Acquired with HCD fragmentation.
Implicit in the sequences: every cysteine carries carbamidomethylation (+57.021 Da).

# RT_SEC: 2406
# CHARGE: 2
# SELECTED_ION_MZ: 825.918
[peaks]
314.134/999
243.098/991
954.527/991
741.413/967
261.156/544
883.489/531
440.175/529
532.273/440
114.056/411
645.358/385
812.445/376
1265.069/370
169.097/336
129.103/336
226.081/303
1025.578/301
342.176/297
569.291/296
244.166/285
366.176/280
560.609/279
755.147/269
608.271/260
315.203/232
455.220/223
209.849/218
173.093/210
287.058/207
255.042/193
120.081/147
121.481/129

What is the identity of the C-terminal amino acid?
K, that is, lysine.

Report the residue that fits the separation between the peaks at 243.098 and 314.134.
The difference is 71.036, which corresponds to alanine (A), residue mass 71.037.

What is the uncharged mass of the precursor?
It comes to 1649.821 Da, via (m/z − 1.00728) × 2.

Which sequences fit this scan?
[Acetyl]-AEASGPAAAAAPSLEAPK
Certainty: almost certain
Other contenders: -

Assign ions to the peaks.
b1 (114.056) | y1-18 (129.103) | internal PA (169.097) | b2 (243.098) | y2 (244.166) | b3 (314.134) | y3 (315.203) | b5-18 (440.175) | b7-18 (608.271) | y7 (741.413) | y8 (812.445) | y9 (883.489) | y10 (954.527) | y11 (1025.578)

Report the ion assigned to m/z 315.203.
m/z 315.203 is assigned as y3, that is, the last 3 residues (APK), charge 1+.

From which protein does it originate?
BTB/POZ domain-containing adapter for CUL3-mediated RhoA degradation protein 1 (KCTD13, Q8WZ19), residues 3 to 20.

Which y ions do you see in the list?
y2, y3, y7, y8, y9, y10 and y11.

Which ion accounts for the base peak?
mz=314.134; ion=b3; description=the first 3 residues (AEA), charge 1+